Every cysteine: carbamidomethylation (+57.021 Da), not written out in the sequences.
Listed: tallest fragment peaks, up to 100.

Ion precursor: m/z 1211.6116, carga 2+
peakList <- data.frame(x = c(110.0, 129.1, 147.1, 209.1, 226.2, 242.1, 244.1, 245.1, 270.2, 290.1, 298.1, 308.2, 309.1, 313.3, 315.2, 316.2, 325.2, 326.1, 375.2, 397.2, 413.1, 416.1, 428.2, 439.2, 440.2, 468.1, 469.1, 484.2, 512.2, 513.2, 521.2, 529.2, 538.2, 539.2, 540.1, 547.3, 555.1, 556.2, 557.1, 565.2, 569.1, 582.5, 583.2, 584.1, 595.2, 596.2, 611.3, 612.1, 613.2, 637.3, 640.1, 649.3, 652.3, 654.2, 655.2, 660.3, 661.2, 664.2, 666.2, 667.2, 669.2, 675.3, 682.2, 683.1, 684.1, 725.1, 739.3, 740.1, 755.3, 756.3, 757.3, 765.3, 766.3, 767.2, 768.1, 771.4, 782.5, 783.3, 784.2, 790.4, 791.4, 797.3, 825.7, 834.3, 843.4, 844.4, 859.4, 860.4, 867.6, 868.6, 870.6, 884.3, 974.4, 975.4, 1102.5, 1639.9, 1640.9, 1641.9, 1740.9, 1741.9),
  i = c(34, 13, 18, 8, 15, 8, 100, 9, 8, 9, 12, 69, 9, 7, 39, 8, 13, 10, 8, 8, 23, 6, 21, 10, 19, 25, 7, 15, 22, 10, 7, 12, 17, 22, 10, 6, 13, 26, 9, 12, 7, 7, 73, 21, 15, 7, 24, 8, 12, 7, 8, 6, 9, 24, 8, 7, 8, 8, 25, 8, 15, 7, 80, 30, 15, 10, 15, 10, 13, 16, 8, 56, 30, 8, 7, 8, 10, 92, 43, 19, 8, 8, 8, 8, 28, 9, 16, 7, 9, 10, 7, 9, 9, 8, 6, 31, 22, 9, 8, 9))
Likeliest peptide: VAHCDVTPNNLVQMSSIQLAPK
Confidence: confident, 99%
Other candidates: none close
Mods: only the fixed ones; Molecular formula: C103H172N30O33S2; Share of listed intensity explained: 68%; Cleavages seen: 15 of 21; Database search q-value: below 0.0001; Organism: Mus musculus; Neutral mass: 2421.209 Da; Order taken from the database: V1-H3, P8-L11, S16-I17
Assigned peaks: 147.1 [y1] | 244.1 [y2] | 315.2 [y3] | 428.2 [y4] | 556.2 [y5] | 756.3 [y7] | 843.4 [y8] | 974.4 [y9] | 1102.5 [y10] | 1639.9 [y15] | 1740.9 [y16] | 308.2 [b3] | 468.1 [b4] | 583.2 [b5] | 682.2 [b6] | 783.3 [b7] | 611.3 [b11 2+] | 790.4 [b14 2+] | 129.1 [y1-H2O] | 226.2 [y2-H2O] | 298.1 [y3-NH3] | 538.2 [y5-H2O] | 539.2 [y5-NH3] | 652.3 [y6-NH3] | 290.1 [b3-H2O] | 565.2 [b5-H2O] | 664.2 [b6-H2O] | 765.3 [b7-H2O] | 440.2 [a4] | 555.1 [a5] | 654.2 [a6] | 755.3 [a7] | 110.0 [imm H] | 469.1 [b4 iso1] | 540.1 [y5-NH3 iso1] | 557.1 [y5 iso1] | 584.1 [b5 iso1] | 683.1 [b6 iso1] | 757.3 [y7 iso1] | 766.3 [b7-H2O iso1] | 784.2 [b7 iso1] | 844.4 [y8 iso1] | 1640.9 [y15 iso1] | 1741.9 [y16 iso1]

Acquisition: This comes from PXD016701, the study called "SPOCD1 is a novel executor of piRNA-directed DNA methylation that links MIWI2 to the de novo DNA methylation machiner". Taxonomy: Mus musculus. Experimental condition: material: foetal testis; time: embryonic day 16.5; genotype: Spocd1 HA-tagged (Spocd1HA/+); treatment: benzonase; extract: anti-HA immunoprecipitation. Digestion enzyme: trypsin. Mass spectrometer: Orbitrap Fusion Lumos. Fragmentation method: HCD. Fragment tolerance: 0.5 m/z.